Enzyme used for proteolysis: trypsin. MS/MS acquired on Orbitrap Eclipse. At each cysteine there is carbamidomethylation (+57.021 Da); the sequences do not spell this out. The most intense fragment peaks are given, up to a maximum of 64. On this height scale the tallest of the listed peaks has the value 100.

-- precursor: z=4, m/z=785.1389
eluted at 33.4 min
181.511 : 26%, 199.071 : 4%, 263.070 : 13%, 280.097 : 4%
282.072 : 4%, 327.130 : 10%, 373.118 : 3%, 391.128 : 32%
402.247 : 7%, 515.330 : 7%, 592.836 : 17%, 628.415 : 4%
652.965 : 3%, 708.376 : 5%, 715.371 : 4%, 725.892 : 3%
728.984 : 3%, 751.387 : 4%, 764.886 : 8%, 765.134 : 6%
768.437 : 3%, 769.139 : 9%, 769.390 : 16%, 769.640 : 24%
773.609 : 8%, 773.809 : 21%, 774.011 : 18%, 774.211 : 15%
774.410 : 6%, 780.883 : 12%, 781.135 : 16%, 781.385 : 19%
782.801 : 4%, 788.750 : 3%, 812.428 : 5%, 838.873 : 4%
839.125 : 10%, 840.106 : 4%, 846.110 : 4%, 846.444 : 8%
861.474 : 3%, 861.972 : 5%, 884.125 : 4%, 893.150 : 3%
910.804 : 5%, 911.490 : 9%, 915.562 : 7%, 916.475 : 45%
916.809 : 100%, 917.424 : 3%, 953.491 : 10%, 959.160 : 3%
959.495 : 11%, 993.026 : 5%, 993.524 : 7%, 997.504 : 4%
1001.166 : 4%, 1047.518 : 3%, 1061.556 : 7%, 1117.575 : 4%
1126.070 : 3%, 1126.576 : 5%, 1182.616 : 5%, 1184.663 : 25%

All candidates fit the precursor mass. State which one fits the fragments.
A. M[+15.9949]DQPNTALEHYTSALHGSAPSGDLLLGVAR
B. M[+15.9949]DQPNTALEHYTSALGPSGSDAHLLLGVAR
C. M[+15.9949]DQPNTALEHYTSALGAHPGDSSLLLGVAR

C, that is, M[+15.9949]DQPNTALEHYTSALGAHPGDSSLLLGVAR. Matched b and y ions: 17 for A, 17 for B and 20 for C.

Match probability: 0.99
Assignments: y4 = 402.247, y5 = 515.330, y6 = 628.415, y9 = 915.562, y12 = 1184.663, y12 2+ = 592.836, y19 2+ = 911.490, y20 2+ = 993.026, y21 2+ = 1061.556, y22 2+ = 1126.070, y23 2+ = 1182.616, y23 3+ = 788.750, y24 3+ = 812.428, y25 3+ = 846.110, y26 3+ = 884.125, y27 3+ = 916.475, y28 3+ = 959.160, y29 3+ = 997.504, b2 = 263.070, b3 = 391.128, b2-CH4SO = 199.071, b3-CH4SO = 327.130, b3-H2O = 373.118, prec-CH4SO 4+ = 769.139, prec-NH3 4+ = 780.883, prec-CH4SO 4+ isotope = 769.390, prec-CH4SO 4+ 2nd isotope = 769.640, prec-NH3 4+ isotope = 781.135, prec-NH3 4+ 2nd isotope = 781.385, y25 3+ isotope = 846.444, y27 3+ isotope = 916.809, y20 2+ isotope = 993.524, y22 2+ isotope = 1126.576